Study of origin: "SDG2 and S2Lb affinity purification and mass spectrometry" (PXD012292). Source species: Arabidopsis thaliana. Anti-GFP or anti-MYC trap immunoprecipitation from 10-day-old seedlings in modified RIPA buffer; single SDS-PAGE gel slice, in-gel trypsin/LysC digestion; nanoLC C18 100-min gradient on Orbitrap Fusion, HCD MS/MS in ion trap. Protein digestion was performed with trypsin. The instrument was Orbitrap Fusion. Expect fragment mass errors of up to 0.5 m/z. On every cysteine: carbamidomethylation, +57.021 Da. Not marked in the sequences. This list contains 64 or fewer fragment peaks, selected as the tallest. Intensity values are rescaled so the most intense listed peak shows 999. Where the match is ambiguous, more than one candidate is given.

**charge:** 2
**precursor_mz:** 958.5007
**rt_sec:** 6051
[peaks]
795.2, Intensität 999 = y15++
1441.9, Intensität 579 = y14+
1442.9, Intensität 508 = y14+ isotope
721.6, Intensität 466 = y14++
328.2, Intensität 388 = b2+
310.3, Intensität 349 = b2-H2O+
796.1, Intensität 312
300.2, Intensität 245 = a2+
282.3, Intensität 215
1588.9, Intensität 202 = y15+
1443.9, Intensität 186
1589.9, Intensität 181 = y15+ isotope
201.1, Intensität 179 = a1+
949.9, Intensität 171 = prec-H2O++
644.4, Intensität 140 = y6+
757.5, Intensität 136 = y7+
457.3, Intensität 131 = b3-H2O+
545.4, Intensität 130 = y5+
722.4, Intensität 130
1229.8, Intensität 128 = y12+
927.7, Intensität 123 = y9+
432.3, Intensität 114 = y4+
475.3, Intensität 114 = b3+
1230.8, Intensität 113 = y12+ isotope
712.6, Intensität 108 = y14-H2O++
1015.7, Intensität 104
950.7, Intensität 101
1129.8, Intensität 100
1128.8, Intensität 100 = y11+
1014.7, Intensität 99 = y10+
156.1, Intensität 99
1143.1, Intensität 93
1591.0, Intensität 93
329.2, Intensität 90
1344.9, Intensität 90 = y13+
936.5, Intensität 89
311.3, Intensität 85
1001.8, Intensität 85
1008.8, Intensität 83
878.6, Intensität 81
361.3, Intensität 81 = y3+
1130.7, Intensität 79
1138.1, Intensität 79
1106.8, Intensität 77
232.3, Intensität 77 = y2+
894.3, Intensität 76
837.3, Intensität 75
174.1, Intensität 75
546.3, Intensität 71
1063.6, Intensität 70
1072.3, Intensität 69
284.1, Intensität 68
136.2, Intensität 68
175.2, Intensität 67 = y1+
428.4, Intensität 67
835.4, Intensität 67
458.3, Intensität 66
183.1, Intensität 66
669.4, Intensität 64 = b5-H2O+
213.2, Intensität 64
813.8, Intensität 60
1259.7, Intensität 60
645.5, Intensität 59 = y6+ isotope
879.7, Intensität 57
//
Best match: [Acetyl]-WVFPDTNSGIIVLAEGR
How sure: 60%
Not ruled out: something unlisted - 40%
Observed mass: 1914.987 Da